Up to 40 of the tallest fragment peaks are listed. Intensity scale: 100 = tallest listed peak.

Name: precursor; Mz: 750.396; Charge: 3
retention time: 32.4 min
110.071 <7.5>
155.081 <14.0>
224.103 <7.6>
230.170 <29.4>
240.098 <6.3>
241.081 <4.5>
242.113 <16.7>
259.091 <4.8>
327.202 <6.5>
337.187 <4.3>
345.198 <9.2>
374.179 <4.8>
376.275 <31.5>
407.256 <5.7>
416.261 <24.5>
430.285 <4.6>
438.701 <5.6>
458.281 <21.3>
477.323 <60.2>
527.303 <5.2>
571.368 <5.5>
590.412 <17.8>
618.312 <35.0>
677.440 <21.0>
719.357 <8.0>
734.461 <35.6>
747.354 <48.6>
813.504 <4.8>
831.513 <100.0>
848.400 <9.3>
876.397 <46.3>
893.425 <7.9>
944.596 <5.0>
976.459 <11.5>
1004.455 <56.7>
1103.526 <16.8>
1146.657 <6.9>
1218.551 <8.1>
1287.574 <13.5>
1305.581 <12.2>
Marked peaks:
- y1+ +K(tmt), 376.275
- y2+ +T, 477.323
- y3+ +I, 590.412
- y4+ +S, 677.440
- y5+ +G, 734.461
- y6+ +P, 831.513
- y6++, 416.261
- y7+ +L, 944.596
- y9+ +N(deam)S, 1146.657
- b1+ +(tmt)-D, 345.198
- b2+ +I, 458.281
- b3+ +C(cam), 618.312
- b4+ +E, 747.354
- b5+ +E, 876.397
- b6+ +Q, 1004.455
- b7+ +V, 1103.526
- b8+ +N(deam), 1218.551
- b9+ +S, 1305.581
- y6-H2O+, 813.504
- y6-H2O++, 407.256
- b9-H2O+, 1287.574
- a2+, 430.285
- a4+, 719.357
- a5+, 848.400
- a6+, 976.459
- int PG, 155.081
- int PGS-H2O, 224.103
- int EE-H2O, 241.081
- int PGS, 242.113
- int EE, 259.091
- cleaved tag, 230.170
Top hit: (tmt)-DIC(cam)EEQVN(deam)SLPGSITK(tmt) (high)
Mods: a TMT 6/10/11-plex tag on the N-terminus, carbamidomethylation on C3, deamidation on N8 and a TMT 6/10/11-plex tag on K16; Bonds covered: 15 of 15; Taxon: Homo sapiens

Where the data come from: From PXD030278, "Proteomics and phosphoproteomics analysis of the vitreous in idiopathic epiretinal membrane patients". Material from Homo sapiens was analysed. Peptides were produced with trypsin as the protease. Spectra were recorded on Orbitrap Exploris 480 using HCD fragmentation.